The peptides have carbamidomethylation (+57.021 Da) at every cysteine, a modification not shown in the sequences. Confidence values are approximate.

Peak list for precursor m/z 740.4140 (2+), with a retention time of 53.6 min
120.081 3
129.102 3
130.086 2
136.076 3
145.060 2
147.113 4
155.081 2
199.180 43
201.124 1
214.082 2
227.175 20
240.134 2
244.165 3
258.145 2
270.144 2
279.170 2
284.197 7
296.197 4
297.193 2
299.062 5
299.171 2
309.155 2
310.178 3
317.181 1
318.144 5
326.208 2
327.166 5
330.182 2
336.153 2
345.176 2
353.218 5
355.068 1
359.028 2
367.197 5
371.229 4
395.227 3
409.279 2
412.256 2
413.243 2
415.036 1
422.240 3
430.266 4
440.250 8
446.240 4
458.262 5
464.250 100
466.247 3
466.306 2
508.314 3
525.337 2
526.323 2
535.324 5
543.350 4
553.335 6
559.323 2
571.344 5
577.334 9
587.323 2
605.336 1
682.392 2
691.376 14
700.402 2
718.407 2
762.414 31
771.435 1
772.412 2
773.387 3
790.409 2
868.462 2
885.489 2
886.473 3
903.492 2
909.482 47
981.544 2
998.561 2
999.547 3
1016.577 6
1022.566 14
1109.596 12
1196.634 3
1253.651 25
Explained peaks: y4 = 464.250, y8 = 909.482, a2 = 199.180, y7 = 762.414, y12 = 1253.651, b2 = 227.175, y9 = 1022.566, y6 = 691.376, y10 = 1109.596, y5 = 577.334, b5-H2O = 440.250, b3 = 284.197, b6-H2O = 553.335, b10 = 1016.577, int. PGY = 318.144, b5 = 458.262, b6 = 571.344, b4-H2O = 353.218, y3 = 367.197, y4-H2O = 446.240, b4 = 371.229, y1 = 147.113, a5 = 430.266, a6 = 543.350, y11 = 1196.634, Y immonium = 136.076, y2 = 310.178, y1-H2O = 129.102, b10-NH3 = 999.547, b9-NH3 = 886.473, F immonium = 120.081, int. PG = 155.081, b9 = 903.492, b9-H2O = 885.489, int. LGSS = 345.176, b7 = 718.407, int. LGS = 258.145, y1-NH3 = 130.086, int. ANI = 299.171, int. LGS-H2O = 240.134, b10-H2O = 998.561, b7-H2O = 700.402, int. GS = 145.060, b8-H2O = 771.435, int. SL = 201.124
Best hit: LLGSSLFANIPGYK
Confidence in the match: high
Theoretical neutral mass: 1478.8133 Da; Intensity explained: 84%; Cleavages seen: 12 of 13; Organism: Homo sapiens; Precursor neutral mass: 1478.813 Da

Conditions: Sample source (organism): Homo sapiens. MS/MS fragmentation: HCD.